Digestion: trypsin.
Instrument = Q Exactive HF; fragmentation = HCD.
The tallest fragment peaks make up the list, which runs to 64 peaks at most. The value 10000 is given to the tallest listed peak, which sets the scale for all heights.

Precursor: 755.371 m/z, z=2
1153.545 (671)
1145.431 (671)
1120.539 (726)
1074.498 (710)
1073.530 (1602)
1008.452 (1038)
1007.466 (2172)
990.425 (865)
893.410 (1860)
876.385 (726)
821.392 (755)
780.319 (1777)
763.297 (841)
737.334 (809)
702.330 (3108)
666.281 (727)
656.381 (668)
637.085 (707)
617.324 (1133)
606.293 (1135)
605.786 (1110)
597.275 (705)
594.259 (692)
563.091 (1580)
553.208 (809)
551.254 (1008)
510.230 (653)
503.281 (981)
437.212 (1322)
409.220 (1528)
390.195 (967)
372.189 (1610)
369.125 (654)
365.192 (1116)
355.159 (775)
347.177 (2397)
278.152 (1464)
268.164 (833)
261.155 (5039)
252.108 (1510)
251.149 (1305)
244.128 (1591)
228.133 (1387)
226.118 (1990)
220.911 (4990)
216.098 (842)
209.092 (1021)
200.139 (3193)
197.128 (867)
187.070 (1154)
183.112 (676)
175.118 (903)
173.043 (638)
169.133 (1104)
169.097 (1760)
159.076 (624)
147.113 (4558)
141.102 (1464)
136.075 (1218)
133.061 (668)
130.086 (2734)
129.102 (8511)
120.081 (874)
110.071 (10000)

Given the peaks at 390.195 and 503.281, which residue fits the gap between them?
The step is 113.086; leucine or isoleucine (L/I) has residue mass 113.084 and matches it.

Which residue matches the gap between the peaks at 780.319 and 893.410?
The step is 113.091; leucine or isoleucine (L/I) has residue mass 113.084 and matches it.

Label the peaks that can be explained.
H immonium at 110.071, y1-H2O at 129.102, y1-NH3 at 130.086, y1 at 147.113, a2 at 159.076, b2 at 187.070, int NI-CO at 200.139, int NI at 228.133, y2-NH3 at 244.128, int LH at 251.149, int HN at 252.108, y2 at 261.155, int LHN at 365.192, y3-H2O at 372.189, y3 at 390.195, a4 at 409.220, b4 at 437.212, y4 at 503.281, b5 at 551.254, y10-NH3 2+ at 597.275, y10 2+ at 605.786, y10 2+ isotope at 606.293, y5 at 617.324, b6 at 666.281, b7-NH3 at 763.297, b7 at 780.319, b8-NH3 at 876.385, b8 at 893.410, b9-NH3 at 990.425, y9 at 1073.530, b10 at 1120.539

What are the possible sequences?
GELHNDNINLENK
Certainty: 99%
Alternatives: nothing close

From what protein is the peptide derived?
CCR4-NOT transcription complex subunit 1, putative (PF3D7_1103800, Q8IIW4), residues 1572 to 1584.

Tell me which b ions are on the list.
b2, b4, b5, b6, b7, b8 and b10.